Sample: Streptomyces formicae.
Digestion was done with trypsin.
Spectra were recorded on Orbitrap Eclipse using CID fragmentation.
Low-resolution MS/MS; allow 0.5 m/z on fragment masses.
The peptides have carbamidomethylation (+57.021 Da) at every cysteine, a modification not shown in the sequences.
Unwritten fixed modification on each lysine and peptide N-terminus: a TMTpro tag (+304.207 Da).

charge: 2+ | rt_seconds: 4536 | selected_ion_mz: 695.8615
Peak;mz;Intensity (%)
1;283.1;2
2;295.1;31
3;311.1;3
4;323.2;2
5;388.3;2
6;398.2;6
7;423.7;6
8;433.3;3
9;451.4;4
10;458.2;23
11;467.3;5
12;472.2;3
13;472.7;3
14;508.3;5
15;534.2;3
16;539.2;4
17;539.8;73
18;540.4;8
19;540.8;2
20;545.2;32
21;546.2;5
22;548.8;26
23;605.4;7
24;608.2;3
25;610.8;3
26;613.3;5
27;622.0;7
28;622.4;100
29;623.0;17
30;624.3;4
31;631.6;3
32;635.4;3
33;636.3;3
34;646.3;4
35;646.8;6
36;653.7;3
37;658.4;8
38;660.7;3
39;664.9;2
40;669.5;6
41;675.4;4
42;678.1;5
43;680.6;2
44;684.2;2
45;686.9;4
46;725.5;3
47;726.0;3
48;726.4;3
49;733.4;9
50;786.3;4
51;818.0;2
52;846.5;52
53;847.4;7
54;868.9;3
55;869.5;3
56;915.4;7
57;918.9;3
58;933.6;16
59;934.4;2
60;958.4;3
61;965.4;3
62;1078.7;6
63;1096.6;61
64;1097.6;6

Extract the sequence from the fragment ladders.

Precursor m/z 695.8615, charge 2+, neutral mass 1389.708 Da.

y ladder (C-terminus first), start = water + proton (19.018):
y2 295.1: +276.1 = possibly E + F, or E + M(+15.99), or L/I + Y (order not shown)
y3 458.2: +163.1 = Y
y4 545.2: +87.0 = S
y5 658.4: +113.2 = L/I
y 786.3: +127.9 = possibly Q, or A + G (order not shown)
y 958.4: +172.1 = possibly A + T, or D + G (order not shown)
From the end of the y ladder to the whole peptide (MH+): 432.3 = Q with the terminal +304.21

Reading from the N-terminal end, the b series starts at a proton (1.007):
b1 433.3: +432.3 = Q with the terminal +304.21
b2 534.2: +100.9 = T
b3 605.4: +71.2 = A
b 733.4: +128.0 = possibly Q, or A + G (order not shown)
b 846.5: +113.1 = L/I
b 933.6: +87.1 = S
b 1096.6: +163.0 = Y
Delta mass, final b ion to full peptide (MH+ minus water): 276.1 = possibly E + F, or E + M(+15.99), or L/I + Y (order not shown)

Result: QTA(128.0 Da)LSY(276.1 Da), incomplete where a mass is shown. I and L are not distinguished.

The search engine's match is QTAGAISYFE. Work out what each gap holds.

128.0 Da is GA, whose residues add up to 128.059.
276.1 Da is FE, whose residues add up to 276.111.
The peptide's calculated mass is 1389.710 Da.

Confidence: almost certain
Fragment assignments:
mz,ion
295.1,y2
433.3,b1
458.2,y3
534.2,b2
545.2,y4
546.2,y4 isotope
605.4,b3
658.4,y5
733.4,b5
786.3,y7
846.5,b6
847.4,b6 isotope
933.6,b7
958.4,y9
1078.7,b8-H2O
1096.6,b8
1097.6,b8 isotope